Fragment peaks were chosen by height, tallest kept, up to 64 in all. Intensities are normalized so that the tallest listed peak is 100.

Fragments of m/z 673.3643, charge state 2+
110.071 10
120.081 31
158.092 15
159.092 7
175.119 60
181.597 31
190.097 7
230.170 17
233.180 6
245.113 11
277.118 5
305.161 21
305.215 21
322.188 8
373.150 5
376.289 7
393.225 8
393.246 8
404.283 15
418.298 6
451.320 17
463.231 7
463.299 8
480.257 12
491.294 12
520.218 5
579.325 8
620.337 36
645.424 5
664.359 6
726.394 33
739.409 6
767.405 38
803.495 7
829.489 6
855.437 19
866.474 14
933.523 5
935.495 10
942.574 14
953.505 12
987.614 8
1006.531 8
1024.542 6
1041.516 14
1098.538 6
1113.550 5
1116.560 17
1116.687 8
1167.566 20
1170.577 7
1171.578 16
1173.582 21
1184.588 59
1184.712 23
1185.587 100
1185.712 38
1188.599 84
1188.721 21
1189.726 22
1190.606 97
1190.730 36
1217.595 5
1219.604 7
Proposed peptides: {"[TMTpro]-WEFVSAFR": "99%"}
Modified residues: a TMTpro tag on the N-terminus
Elemental formula: C59[13C]7H93N13[15N]2O15
Monoisotopic mass: 1344.7151 Da
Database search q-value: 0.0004
Observed mass: 1344.714 Da
Residues whose order the peaks leave open: none
Peak assignments: y1 (175.119), b3 (767.405), b2 (620.337), y6 (726.394), imm(F) (120.081), y2-NH3 (305.161), tag ion (305.215), y7 (855.437), y1-NH3 (158.092), b4 (866.474), b1 (491.294), b5 (953.505), y4 (480.257), b5-H2O (935.495), a1 (463.299), y2 (322.188), y5 (579.325), y3 (393.225), b6-H2O (1006.531), imm(W) (159.092), y4-NH3 (463.231), b6 (1024.542), a3 (739.409), prec-H2O²⁺ (664.359)

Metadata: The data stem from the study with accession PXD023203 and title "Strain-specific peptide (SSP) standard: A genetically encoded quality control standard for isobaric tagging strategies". The sample originates from Mus musculus. A TMTpro 16-plex reference sample built from liver proteomes of eight genetically divergent mouse strains serves as a standard to measure reporter-ion interference, using peptides carrying strain-specific missense variants. The same mixed standard was injected in triplicate with three acquisition methods (high-resolution MS2, SPS-MS3, real-time-search MS3), each with and without FAIMS ion mobility. Experimental condition: material: liver; mixed channels: liver from 8 mouse strains (129S1/SvImJ, A/J, C57BL/6J, CAST/EiJ, NOD/ShiLtJ, NZO/HlLtJ, PWK/PhJ, WSB/EiJ). The protease used was trypsin. MS2 spectra: HCD, acquired on Orbitrap Eclipse.